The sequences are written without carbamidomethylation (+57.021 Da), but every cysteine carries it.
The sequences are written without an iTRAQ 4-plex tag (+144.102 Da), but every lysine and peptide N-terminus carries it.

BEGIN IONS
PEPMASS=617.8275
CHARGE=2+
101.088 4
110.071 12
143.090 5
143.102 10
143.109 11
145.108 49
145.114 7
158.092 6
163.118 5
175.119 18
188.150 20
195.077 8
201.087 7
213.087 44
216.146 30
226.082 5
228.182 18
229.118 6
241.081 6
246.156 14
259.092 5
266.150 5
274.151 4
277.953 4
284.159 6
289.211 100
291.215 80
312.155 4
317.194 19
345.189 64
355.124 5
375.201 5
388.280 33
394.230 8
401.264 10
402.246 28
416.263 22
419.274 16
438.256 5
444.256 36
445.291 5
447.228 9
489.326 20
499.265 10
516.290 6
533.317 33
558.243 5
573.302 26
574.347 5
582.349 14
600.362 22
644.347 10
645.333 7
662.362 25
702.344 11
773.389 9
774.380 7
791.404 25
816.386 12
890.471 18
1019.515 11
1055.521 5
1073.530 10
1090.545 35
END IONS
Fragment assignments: 291.22 (y1); 345.19 (b2); 145.11 (whole tag); 444.26 (b3); 533.32 (y3); 216.15 (b1); 402.25 (y2-NH3); 573.30 (b4); 791.40 (y5); 662.36 (y4); 416.26 (a3); 188.15 (a1); 317.19 (a2); 890.47 (y6); 419.27 (y2); 816.39 (b6); 1019.52 (y7); 702.34 (b5); 401.26 (y2-H2O); 644.35 (y4-H2O); 773.39 (y5-H2O); 645.33 (y4-NH3); 774.38 (y5-NH3); 229.12 (EV internal); 241.08 (EE-H2O internal); 516.29 (y3-NH3); 259.09 (EE internal)
Likeliest peptide: AEVEENQK - 99%
Elemental formula: C46[13C]6H87N13[15N]2O19; Calculated mass: 1233.6445 Da; Precursor error: -3.3 ppm; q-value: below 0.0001; Protein match: UDP-glucose:glycoprotein glucosyltransferase 1 (Uggt1, Q6P5E4); Observed mass: 1233.640 Da; Residues whose order the peaks leave open: none

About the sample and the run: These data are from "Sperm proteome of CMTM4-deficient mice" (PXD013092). Source species: Mus musculus. Sample details: material: sperm; itraq mix: Cmtm4 knockout and wild type. Cleaved with trypsin. Measured on Q Exactive.